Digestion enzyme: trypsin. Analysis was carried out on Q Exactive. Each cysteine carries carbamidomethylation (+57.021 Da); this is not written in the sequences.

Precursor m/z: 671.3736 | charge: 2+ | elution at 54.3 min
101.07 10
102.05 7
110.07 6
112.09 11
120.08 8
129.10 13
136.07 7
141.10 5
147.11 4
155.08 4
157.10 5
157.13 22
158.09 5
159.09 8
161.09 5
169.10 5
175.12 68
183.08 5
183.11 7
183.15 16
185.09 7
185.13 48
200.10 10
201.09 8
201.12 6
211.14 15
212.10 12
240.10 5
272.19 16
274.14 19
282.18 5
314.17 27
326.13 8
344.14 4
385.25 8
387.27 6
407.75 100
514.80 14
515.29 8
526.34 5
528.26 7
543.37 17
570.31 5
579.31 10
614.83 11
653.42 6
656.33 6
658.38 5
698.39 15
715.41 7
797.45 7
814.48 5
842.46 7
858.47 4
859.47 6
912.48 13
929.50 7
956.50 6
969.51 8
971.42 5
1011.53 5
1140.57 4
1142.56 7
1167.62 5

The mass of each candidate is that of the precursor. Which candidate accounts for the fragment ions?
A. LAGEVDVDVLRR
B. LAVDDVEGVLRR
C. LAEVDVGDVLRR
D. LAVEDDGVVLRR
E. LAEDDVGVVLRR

Select C (LAEVDVGDVLRR).

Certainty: 0.99
Interpreted peaks: 175.12 (y1) | 543.37 (y4) | 658.38 (y5) | 715.41 (y6) | 814.48 (y7) | 407.75 (y7++) | 929.50 (y8) | 514.80 (y9++) | 579.31 (y10++) | 614.83 (y11++) | 185.13 (b2) | 314.17 (b3) | 528.26 (b5) | 1011.53 (b10) | 1167.62 (b11) | 158.09 (y1-NH3) | 526.34 (y4-NH3) | 698.39 (y6-NH3) | 797.45 (y7-NH3) | 912.48 (y8-NH3) | 1140.57 (y10-NH3) | 570.31 (y10-H2O++) | 157.13 (a2) | 129.10 (int(VG-CO)) | 157.10 (int(VG)) | 183.08 (int(AE-H2O)) | 201.09 (int(AE)) | 326.13 (int(EVD-H2O)) | 344.14 (int(EVD)) | 102.05 (immonium E) | 112.09 (immonium R-NH3)